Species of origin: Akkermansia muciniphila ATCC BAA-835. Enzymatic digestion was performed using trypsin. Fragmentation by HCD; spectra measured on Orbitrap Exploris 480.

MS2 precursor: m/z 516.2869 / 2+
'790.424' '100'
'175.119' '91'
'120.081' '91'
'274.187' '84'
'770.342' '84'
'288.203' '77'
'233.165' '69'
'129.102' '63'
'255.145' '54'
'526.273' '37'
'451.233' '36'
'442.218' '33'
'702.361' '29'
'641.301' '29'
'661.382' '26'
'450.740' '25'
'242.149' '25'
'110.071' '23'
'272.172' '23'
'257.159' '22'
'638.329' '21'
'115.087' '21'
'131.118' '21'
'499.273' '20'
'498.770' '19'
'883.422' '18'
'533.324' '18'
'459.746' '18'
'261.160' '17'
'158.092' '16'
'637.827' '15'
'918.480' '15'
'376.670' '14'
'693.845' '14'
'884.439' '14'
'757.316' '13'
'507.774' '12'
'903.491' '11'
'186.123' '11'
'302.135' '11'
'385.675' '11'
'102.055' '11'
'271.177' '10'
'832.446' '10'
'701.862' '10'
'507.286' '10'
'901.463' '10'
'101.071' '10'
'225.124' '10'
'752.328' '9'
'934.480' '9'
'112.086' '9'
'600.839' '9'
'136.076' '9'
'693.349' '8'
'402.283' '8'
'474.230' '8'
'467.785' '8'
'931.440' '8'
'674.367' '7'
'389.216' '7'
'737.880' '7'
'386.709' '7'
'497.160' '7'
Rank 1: LQEQMKVR - confident
Modifications: none
Monoisotopic mass: 1030.5593 Da
Error: -0.1 ppm
Share of listed intensity explained: 36%
Bond coverage: 7 of 7
Peptide ends: one end was not made by the enzyme
Residues the ladder does not order: none
Ions assigned: 101.071 imm(Q), 102.055 imm(E), 112.086 imm(R-NH3), 158.092 y_1-NH3, 175.119 y_1, 225.124 b_2-NH3, 242.149 b_2, 257.159 y_2-NH3, 274.187 y_2, 386.709 y_6-H2O^2, 402.283 y_3, 450.740 y_7-H2O^2, 451.233 y_7-NH3^2, 459.746 y_7^2, 507.286 precursor-H2O^2, 507.774 precursor-NH3^2, 533.324 y_4, 661.382 y_5, 790.424 y_6, 901.463 y_7-NH3, 918.480 y_7